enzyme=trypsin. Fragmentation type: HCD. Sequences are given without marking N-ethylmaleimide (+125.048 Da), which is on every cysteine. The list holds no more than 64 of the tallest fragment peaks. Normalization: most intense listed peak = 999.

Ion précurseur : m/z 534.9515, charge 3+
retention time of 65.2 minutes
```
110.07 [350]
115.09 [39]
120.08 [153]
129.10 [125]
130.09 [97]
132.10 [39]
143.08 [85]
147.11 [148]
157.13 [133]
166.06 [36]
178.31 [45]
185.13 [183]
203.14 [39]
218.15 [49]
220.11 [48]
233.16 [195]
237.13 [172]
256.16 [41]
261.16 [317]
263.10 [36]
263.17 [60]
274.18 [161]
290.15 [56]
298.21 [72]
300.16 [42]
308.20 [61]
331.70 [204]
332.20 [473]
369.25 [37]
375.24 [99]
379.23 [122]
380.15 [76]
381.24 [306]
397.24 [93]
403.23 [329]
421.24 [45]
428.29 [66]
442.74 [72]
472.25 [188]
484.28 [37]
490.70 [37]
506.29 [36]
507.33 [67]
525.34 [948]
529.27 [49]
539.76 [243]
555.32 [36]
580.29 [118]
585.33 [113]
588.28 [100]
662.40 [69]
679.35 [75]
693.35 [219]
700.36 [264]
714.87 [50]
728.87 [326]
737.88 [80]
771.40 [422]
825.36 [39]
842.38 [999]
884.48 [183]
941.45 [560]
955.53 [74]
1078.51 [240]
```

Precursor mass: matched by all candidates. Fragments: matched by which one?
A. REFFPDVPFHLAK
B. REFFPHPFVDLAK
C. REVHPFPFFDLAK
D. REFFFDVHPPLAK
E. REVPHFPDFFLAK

Best fit: D

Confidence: 0.99
Annotation:
110.07,imm(H)
120.08,imm(F)
129.10,y1-H2O
130.09,y1-NH3
147.11,y1
157.13,internal-LA-CO
185.13,internal-LA
218.15,y2
237.13,internal-VH
263.10,internal-FD
263.17,y5²⁺
308.20,internal-PPL
331.70,y6²⁺
379.23,internal-PPLA
381.24,y7²⁺
428.29,y4
525.34,y5
529.27,precursor-NH3³⁺
539.76,b8²⁺
580.29,b4
588.28,b9²⁺
662.40,y6
693.35,b11²⁺
714.87,y12-H2O²⁺
728.87,b12²⁺
825.36,b6-NH3
842.38,b6
941.45,b7
1078.51,b8